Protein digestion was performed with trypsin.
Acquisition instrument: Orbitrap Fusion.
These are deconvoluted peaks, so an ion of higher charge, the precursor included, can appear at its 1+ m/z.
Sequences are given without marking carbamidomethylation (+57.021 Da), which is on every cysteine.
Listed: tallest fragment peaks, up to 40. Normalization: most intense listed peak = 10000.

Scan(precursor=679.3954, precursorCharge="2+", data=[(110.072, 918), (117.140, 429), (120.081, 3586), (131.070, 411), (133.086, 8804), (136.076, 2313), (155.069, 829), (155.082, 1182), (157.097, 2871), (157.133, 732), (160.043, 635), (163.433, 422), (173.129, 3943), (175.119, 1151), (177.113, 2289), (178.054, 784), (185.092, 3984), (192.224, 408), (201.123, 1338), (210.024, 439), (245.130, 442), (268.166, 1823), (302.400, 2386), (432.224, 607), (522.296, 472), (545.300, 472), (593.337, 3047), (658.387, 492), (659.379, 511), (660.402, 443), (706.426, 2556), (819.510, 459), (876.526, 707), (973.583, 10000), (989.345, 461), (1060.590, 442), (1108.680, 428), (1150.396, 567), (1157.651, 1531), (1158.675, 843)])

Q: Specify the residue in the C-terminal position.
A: Arginine, symbol R.

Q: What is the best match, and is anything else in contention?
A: SLPSPGLLAYIAR
Certainty: almost certain, 99%

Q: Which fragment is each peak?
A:
m/z 136.076: immonium Y
m/z 155.082: int PG
m/z 157.097: int PS-CO
m/z 173.129: a2
m/z 175.119: y1
m/z 185.092: int PS
m/z 201.123: b2
m/z 268.166: int PGL
m/z 522.296: y4
m/z 593.337: y5
m/z 706.426: y6
m/z 819.510: y7
m/z 876.526: y8
m/z 973.583: y9
m/z 1157.651: y11

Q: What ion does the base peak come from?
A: For m/z 973.583, the assignment is y9: the last 9 residues (PGLLAYIAR), charge 1+.